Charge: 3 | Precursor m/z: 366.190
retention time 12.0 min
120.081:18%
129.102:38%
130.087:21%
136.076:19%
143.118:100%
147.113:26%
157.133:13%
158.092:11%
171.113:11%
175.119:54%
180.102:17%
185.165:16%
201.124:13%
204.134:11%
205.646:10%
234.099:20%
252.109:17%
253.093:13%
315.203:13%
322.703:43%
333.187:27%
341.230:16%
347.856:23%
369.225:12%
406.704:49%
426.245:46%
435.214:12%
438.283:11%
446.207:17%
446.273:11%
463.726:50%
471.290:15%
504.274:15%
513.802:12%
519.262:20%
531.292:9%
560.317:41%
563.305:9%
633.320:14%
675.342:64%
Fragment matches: 143.118 a_2 | 158.092 y_1-NH3 | 171.113 b_2 | 175.119 y_1 | 201.124 internal IS | 252.109 internal GGH | 253.093 internal HD | 333.187 y_3 | 406.704 y_7^2 | 435.214 y_8^2 | 446.273 y_4 | 463.726 y_9^2 | 560.317 y_5 | 675.342 y_6
Candidate peptides:
1) GIGGHDNISAR (0.99)
Modifications: none; Intensity explained: 49%; Backbone bonds with an ion: 8 of 10; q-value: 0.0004; From protein: Regulator of MON1-CCZ1 complex (RMC1, Q96DM3); Protein positions: 584-594; Measured neutral mass: 1095.548 Da; Order not shown by the fragments: G1-I2, S9-A10

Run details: organism=Homo sapiens. The sample: strain: HBMEC (human brain microvascular endothelial cells). Protein digestion was performed with trypsin. Recorded with HCD fragmentation (instrument: Q Exactive HF).